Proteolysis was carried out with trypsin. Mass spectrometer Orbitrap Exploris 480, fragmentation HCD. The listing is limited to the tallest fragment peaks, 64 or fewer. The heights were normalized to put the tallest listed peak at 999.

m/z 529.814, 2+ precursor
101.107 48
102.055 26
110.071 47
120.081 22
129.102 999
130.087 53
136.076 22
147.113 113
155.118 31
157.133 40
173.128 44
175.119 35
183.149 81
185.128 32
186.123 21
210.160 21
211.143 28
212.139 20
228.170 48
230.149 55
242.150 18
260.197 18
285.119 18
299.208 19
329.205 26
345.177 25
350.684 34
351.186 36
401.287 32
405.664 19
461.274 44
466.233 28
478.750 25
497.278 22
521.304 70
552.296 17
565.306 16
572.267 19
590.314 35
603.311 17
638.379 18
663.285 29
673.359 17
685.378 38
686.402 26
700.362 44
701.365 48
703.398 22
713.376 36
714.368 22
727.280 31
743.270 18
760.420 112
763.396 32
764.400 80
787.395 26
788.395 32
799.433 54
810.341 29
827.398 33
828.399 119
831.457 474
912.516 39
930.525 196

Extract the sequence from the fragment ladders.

Precursor neutral mass is 1057.613 Da (m/z 529.814, charge state 2+).

Start at 19.018 (water plus a proton) and follow the y series from the C-terminus:
y1 147.113: +128.095 = K
y2 260.197: +113.084 = L/I
y4 461.274: +201.077 = tentatively N + S, order unknown
y5 590.314: +129.040 = E
y6 703.398: +113.084 = L/I
y7 760.420: +57.022 = G
y8 831.457: +71.037 = A
y9 930.525: +99.068 = V
From: last y ion; to: whole peptide (MH+); difference: 128.10 = K

b ladder, read from the N-terminal end, beginning with a proton (1.007):
b2 228.170: +227.163 = tentatively K + V, order unknown
b3 299.208: +71.038 = A
b 799.433: +500.225 = a gap, not read here
b 912.516: +113.083 = L/I
Going from the last b ion to the whole peptide (MH+ minus water): 128.09 = K

That gives KVAGLE{201.077}LK; these steps do not settle the rest. L is written for L/I.

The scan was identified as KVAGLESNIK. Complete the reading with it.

- SN: calculated 201.075, observed 201.077
The peptide's calculated mass is 1057.613 Da.

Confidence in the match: almost certain
Peaks accounted for: 147.113 = y1; 260.197 = y2; 461.274 = y4; 590.314 = y5; 703.398 = y6; 760.420 = y7; 831.457 = y8; 930.525 = y9; 228.170 = b2; 299.208 = b3; 799.433 = b8; 912.516 = b9; 129.102 = y1-H2O; 130.087 = y1-NH3; 210.160 = b2-H2O; 211.143 = b2-NH3; 101.107 = a1; 521.304 = parent-NH3 2+; 242.150 = int(AGL); 102.055 = imm E